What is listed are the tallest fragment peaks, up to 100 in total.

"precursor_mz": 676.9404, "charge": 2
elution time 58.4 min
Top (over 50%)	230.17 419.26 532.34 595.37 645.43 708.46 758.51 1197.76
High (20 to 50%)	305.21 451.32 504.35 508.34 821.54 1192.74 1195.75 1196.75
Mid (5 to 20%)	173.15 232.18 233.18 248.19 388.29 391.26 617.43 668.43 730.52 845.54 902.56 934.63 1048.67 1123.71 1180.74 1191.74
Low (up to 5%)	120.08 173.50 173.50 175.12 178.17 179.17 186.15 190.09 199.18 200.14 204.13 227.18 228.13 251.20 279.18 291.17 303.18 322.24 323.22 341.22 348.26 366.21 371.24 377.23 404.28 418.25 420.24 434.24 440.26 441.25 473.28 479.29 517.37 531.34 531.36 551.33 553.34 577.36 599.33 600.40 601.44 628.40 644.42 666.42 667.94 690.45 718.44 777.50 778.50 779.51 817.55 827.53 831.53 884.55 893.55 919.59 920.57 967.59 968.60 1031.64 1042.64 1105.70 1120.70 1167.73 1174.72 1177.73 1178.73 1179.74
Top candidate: [+304.2071]-NLLLSGK[+304.2071] (50%); [+304.2071]-NLILSGK[+304.2071] (50%)
Measured neutral mass: 1351.866 Da
Ion assignments (best match): int LL-CO at 199.18 | int LL at 227.18 | cleaved tag at 305.21 | a1 at 391.26 | b1 at 419.26 | y1 at 451.32 | a2 at 504.35 | y2 at 508.34 | b2 at 532.34 | y3-H2O at 577.36 | y3 at 595.37 | a3 at 617.43 | b3-NH3 at 628.40 | b3 at 645.43 | parent-H2O++ at 667.94 | parent-NH3++ at 668.43 | y4-H2O at 690.45 | y4 at 708.46 | a4 at 730.52 | b4 at 758.51 | a5 at 817.55 | y5 at 821.54 | b5-H2O at 827.53 | b5 at 845.54 | b6-H2O at 884.55 | b6 at 902.56 | y6 at 934.63

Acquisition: The sample material stems from Rattus norvegicus. Experimental condition: material: whole brain. Digestion protease: trypsin. Instrument: Orbitrap Fusion, HCD.